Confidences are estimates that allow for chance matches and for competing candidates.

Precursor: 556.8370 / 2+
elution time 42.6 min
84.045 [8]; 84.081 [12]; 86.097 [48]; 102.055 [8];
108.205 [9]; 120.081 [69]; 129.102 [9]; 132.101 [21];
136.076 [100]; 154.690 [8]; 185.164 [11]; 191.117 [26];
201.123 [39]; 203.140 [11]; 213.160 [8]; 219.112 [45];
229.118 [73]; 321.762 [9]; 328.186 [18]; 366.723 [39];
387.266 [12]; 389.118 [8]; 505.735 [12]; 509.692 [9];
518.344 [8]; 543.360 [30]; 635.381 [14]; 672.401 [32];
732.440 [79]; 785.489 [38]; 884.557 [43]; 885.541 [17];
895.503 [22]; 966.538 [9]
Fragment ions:
84.05 → imm E-H2O
86.10 → imm L/I
102.06 → imm E
132.10 → y1
201.12 → a2
229.12 → b2
328.19 → b3
387.27 → y3
543.36 → y5
672.40 → y6
785.49 → y7
884.56 → y8
ID: VEVLEGVVRL (firm, 99%)
PTMs: none
Calculated monoisotopic mass: 1111.6601 Da
Bonds covered: 6 of 9
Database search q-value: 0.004
Protein: Transportin-3 (TNPO3, Q9Y5L0)
Location: 460-469
Protein's organism: Homo sapiens

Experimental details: Organism of origin: Homo sapiens. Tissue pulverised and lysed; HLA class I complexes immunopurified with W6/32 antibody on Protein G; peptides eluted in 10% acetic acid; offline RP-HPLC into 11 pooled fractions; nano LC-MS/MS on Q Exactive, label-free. Sample details: material: kidney tumour tissue; clinical group: renal cell carcinoma; extract: HLA class I immunopeptides (W6/32 immunoprecipitation); fraction: 7. The peptides went into the measurement without being digested by a protease. The instrument was Q Exactive HF.